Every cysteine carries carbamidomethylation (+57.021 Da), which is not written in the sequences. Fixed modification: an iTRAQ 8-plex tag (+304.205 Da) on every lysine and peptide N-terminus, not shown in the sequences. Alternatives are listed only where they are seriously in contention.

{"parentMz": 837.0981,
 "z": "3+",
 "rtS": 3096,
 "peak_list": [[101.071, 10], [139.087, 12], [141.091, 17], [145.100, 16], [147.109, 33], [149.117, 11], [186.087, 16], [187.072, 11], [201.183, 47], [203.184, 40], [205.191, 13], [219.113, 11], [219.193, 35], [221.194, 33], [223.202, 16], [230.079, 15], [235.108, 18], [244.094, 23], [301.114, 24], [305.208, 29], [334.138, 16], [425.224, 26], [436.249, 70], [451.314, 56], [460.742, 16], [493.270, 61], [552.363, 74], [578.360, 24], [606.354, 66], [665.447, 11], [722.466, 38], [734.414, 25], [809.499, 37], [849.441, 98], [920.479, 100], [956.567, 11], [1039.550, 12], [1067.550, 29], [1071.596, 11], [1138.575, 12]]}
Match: MGIQDAFADNADFSGLTK
P(correct): 99%
Theoretical neutral mass: 2508.2780 Da | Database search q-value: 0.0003
Fragment matches: 451.314 y1 | 552.363 y2 | 665.447 y3 | 722.466 y4 | 809.499 y5 | 956.567 y6 | 1071.596 y7 | 436.249 b1 | 493.270 b2 | 606.354 b3 | 734.414 b4 | 849.441 b5 | 920.479 b6 | 1067.550 b7 | 1138.575 b8 | 578.360 a3 | 1039.550 a7 | 186.087 int. NA | 187.072 int. DA | 219.113 int. AF | 235.108 int. FS | 244.094 int. QD | 301.114 int. ADN | 334.138 int. DAF | 101.071 imm. Q

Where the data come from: Biological source: Capra hircus. The sample: strain: Anhui white goat; material: ovary; itraq mix: prepubertal and pubertal ovaries. Protease for the digest: trypsin. Tandem mass spectra were obtained on Q Exactive HF.